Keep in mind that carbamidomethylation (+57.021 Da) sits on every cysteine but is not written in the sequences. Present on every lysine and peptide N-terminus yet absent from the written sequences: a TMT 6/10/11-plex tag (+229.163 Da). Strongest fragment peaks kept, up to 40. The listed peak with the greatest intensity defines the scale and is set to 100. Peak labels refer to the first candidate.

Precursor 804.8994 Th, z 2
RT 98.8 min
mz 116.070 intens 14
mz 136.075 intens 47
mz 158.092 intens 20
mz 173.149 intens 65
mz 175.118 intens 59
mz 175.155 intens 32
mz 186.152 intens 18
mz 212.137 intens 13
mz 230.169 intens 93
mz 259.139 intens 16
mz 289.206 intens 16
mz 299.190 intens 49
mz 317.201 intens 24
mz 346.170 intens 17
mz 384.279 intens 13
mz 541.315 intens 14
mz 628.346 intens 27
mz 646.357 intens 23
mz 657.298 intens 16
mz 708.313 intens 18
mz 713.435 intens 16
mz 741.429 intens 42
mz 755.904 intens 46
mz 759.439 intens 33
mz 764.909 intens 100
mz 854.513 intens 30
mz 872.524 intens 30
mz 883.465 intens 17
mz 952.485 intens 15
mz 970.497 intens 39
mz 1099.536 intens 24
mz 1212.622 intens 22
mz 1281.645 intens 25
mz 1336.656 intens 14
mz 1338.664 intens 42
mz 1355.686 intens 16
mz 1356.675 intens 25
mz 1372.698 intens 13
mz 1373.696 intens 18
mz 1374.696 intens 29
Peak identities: 175.118 y1 +R; 657.298 y5; 883.465 y7 +LI; 970.497 y8 +S; 1099.536 y9 +E; 1212.622 y10 +L; 952.485 b6; 158.092 y1-NH3; 259.139 y2-NH3; 346.170 y3-NH3; 541.315 b3-H3PO4; 628.346 b4-H3PO4; 708.313 b4-H2O; 741.429 b5-H3PO4; 854.513 b6-H3PO4; 755.904 parent-H3PO4 2+; 136.075 Imm-Y; 230.169 whole tag
Hits:
- S(+79.97)LESLIYMSTR: 0.99
Formula: C64[13C]4H115N15[15N]O24PS
Calculated mass: 1607.7833 Da
Precursor mass error: +0.6 ppm
Share of listed intensity explained: 47%
Organism: Homo sapiens
Precursor neutral mass: 1607.784 Da
Residues the ladder does not order: Y7-T10

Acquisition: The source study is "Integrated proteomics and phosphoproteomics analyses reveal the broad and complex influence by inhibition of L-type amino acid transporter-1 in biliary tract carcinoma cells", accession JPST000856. The sample material stems from Homo sapiens. Experimental condition: strain: HuCCT1; material: biliary tract cancer cells; extract: IMAC phosphopeptide enrichment. Proteolysis was carried out with trypsin. Analysis was carried out on Q Exactive.